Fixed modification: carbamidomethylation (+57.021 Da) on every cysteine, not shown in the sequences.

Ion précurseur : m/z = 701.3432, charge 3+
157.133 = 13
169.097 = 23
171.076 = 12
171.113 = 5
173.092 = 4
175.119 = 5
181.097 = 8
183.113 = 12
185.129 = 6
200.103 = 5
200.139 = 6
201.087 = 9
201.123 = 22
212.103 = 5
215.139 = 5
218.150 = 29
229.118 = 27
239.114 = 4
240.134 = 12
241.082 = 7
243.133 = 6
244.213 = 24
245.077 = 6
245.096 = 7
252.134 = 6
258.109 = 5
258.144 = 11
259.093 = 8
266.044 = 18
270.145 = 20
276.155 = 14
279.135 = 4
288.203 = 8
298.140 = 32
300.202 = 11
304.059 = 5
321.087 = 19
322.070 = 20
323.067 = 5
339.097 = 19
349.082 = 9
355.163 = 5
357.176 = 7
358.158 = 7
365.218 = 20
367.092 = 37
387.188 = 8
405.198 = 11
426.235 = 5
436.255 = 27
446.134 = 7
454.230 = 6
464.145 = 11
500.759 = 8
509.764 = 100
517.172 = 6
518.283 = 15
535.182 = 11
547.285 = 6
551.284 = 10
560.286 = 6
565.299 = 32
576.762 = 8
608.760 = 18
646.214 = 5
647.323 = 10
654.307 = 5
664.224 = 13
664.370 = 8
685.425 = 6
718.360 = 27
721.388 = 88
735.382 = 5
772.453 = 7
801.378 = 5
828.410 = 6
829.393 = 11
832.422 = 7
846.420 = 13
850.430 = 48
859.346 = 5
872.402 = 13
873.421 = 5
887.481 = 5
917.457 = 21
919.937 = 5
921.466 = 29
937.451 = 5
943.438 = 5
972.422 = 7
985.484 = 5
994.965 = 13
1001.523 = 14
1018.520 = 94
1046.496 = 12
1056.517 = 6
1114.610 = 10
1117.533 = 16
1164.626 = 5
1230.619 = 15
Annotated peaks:
276.155	y2
405.198	y3
518.283	y4
647.323	y5
718.360	y6
846.420	y7
917.457	y8
1046.496	y9
1117.533	y10
1230.619	y11
937.451	y16++
994.965	y17++
229.118	b2
358.158	b3
872.402	b7
985.484	b8
1056.517	b9
258.144	y2-H2O
387.188	y3-H2O
828.410	y7-H2O
829.393	y7-NH3
735.382	y13-NH3++
201.123	a2
Top hit: LDEEEQKLAEAQAEIEEK
Confidence: 0.99
Calculated mass: 2101.0063 Da | Precursor mass error: +0.7 ppm | From protein: Calponin-homology (CH) domain-containing protein (EHI_154330, C4M596) | Position in protein: 343-360 | Neutral mass: 2101.008 Da

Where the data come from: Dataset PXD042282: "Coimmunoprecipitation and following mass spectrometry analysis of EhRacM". The biological material was derived from Entamoeba histolytica HM-1:IMSS. The sample: strain: HM-1:IMSS; material: trophozoites; genotype: HA-EhRacM overexpression; treatment: DSP crosslinking; medium: BIS medium; extract: anti-HA co-immunoprecipitation eluate. The digestion used trypsin. Spectra were acquired on Orbitrap Fusion Lumos.